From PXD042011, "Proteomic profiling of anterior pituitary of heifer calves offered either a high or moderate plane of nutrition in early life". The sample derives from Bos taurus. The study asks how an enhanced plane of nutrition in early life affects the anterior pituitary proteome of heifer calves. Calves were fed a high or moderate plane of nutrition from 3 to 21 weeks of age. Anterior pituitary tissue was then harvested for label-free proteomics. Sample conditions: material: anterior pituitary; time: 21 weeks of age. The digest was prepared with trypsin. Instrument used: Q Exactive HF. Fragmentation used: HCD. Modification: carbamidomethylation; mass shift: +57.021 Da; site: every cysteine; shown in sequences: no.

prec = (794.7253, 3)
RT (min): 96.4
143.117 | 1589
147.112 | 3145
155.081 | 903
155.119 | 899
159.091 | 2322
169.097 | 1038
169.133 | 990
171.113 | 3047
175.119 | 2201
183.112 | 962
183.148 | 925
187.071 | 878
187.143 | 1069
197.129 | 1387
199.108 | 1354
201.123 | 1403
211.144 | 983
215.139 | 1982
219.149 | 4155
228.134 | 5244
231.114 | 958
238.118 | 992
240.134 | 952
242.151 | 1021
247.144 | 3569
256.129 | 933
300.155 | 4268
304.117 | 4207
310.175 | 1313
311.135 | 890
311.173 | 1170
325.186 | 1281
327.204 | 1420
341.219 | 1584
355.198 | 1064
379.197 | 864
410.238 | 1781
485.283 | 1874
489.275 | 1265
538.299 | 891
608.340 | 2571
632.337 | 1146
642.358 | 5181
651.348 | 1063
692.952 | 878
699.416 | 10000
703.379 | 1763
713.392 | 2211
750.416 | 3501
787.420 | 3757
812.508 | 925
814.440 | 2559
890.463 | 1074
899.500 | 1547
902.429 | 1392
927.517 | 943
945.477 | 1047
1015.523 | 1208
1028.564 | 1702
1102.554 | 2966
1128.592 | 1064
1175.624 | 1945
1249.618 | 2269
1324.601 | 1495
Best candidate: VFVFDVMHEGYLMTAPEIQR (probable, 90%)
Calculated monoisotopic mass: 2381.1548 Da; Cleavages seen: 7 of 19; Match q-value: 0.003; From protein: Peroxisomal carnitine O-octanoyltransferase (CROT, O19094); Protein positions: 200-219; Measured neutral mass: 2381.154 Da; Order not fixed by the main ion series: V1-F2, V3-Y11, P16-Q19
Annotation: y1 175.119 | a2 219.149 | b2 247.144 | y5 642.358 | y6 713.392 | y7 814.440 | y8 945.477 | b11 1324.601